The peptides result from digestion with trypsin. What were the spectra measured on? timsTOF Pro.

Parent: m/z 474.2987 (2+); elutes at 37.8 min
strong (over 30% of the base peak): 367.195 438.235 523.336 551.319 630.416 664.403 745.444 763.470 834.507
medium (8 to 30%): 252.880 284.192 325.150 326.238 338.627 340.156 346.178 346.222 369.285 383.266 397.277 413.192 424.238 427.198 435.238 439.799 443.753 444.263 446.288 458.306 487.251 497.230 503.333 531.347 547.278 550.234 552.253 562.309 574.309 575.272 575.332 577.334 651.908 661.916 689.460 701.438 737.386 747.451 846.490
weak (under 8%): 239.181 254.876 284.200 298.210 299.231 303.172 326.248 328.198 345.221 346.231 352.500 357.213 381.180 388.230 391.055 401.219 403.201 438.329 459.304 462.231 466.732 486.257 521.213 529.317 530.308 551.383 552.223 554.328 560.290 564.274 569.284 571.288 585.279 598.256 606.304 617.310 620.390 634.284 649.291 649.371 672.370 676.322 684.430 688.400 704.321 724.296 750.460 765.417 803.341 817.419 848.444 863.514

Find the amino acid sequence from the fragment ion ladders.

The precursor at m/z 474.2987 with charge 2+ has a neutral mass of 946.583 Da.

For the y series, read from the C-terminus and start from water plus a proton (19.018):
y 367.195: +348.177 = an unresolved gap
y 438.235: +71.040 = A
y 551.319: +113.084 = L/I
y 664.403: +113.084 = L/I
y 763.470: +99.067 = V
y 834.507: +71.037 = A
Delta mass, final y ion to intact peptide (MH+): 113.08 = L/I

b ions in order from the N-terminus, measured from a proton (1.007):
b 284.200: +283.193 = an unresolved gap
b 397.277: +113.077 = L/I

Together the steps give LAVLLA<348.177>, with each open stretch written as its mass. L = Leu or Ile.

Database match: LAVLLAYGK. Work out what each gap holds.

The gap of 348.177 is YGK, calculated 348.180.
The peptide's calculated mass is 946.585 Da.

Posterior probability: 0.99
Identified fragments: 367.195 (y3 +YGK) | 438.235 (y4 +A) | 551.319 (y5 +L) | 664.403 (y6 +L) | 763.470 (y7 +V) | 834.507 (y8 +A) | 284.200 (b3 +LAV) | 397.277 (b4 +L) | 369.285 (a4) | 298.210 (int LLA)